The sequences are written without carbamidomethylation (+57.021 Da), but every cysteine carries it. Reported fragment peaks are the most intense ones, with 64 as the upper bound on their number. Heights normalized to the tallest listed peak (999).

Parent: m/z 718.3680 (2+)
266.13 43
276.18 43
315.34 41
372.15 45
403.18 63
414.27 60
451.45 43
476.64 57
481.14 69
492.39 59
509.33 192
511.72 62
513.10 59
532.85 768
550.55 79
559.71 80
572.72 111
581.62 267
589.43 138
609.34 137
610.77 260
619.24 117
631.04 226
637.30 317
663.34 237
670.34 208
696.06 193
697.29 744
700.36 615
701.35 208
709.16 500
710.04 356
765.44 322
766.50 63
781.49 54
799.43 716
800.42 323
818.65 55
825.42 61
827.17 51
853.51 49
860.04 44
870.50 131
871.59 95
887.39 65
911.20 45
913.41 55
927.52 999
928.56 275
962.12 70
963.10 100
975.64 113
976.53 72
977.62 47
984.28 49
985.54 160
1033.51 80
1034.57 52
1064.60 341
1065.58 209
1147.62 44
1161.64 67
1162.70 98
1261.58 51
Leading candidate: TNGVHGAPLGEVER
Probability correct: 99%
Elemental formula: C60H98N20O21 | Mass error: -0.1 ppm | Matched intensity: 52% | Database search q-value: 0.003 | Protein: Transketolase (tkt, P66962) | Position in protein: 257-270
Peak annotations: 372.15 b4, 403.18 y3, 492.39 b5-NH3, 509.33 b5, 532.85 y10²⁺, 589.43 y5, 609.34 a7, 610.77 y12²⁺, 619.24 b7-H2O, 637.30 b7, 709.16 prec-H2O²⁺, 781.49 y7-H2O, 799.43 y7, 800.42 y7+i, 853.51 y8-NH3, 870.50 y8, 887.39 b10-NH3, 927.52 y9, 928.56 y9+i, 1033.51 b11, 1034.57 b11+i, 1064.60 y10, 1065.58 y10+i, 1261.58 b13

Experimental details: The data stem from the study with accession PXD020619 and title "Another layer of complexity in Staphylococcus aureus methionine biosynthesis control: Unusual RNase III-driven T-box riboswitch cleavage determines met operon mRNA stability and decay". Taxonomy: Staphylococcus aureus subsp. aureus str. Newman. Experimental condition: strain: Newman; material: cells; medium: chemically defined medium without methionine; treatment: methionine addition after methionine deprivation; dose: 10 mM methionine. The protease used was trypsin. Fragment m/z values are accurate only to about 0.5.